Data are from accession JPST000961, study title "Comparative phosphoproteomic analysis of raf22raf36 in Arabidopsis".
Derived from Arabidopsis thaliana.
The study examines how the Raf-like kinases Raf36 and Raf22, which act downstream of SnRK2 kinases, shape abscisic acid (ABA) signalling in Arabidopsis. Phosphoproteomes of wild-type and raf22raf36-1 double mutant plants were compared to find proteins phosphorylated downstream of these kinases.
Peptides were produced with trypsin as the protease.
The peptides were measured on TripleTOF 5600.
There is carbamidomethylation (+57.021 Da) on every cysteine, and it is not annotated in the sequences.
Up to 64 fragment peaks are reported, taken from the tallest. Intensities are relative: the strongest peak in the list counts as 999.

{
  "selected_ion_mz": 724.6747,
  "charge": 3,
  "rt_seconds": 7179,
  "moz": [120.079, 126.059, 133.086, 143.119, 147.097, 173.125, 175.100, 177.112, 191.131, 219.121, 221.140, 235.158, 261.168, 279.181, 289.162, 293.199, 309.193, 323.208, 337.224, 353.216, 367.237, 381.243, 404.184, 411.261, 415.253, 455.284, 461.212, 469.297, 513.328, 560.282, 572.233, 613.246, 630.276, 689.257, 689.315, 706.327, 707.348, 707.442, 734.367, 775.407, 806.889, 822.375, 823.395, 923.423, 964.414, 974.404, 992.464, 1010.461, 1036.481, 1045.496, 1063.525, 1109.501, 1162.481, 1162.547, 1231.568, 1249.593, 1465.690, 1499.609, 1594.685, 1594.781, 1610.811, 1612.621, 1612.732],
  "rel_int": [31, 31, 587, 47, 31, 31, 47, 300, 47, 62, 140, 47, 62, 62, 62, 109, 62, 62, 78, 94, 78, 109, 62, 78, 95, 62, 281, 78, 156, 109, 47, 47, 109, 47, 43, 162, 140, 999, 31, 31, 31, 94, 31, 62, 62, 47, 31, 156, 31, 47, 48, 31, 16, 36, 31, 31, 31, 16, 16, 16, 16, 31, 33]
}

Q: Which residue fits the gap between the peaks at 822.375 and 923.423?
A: The step is 101.048; threonine (T) has residue mass 101.048 and matches it.

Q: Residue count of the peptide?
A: Residue count: 20.

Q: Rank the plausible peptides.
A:
- GILGYTEDDVVSTDFVGDNR (prob. 0.99)

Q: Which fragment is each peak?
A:
461.212  y4
1010.461  y9
707.348  y6
560.282  y5
630.276  y17 3+
822.375  y7
289.162  y2
323.208  b4-H2O
404.184  y3
923.423  y8
964.414  b9
143.119  a2
1045.496  b10-H2O
1162.547  b11
1612.732  b15
120.079  immonium F
734.367  b7
992.464  y18-H2O 2+
1109.501  y10
1231.568  b12-H2O
1249.593  b12
1465.690  b14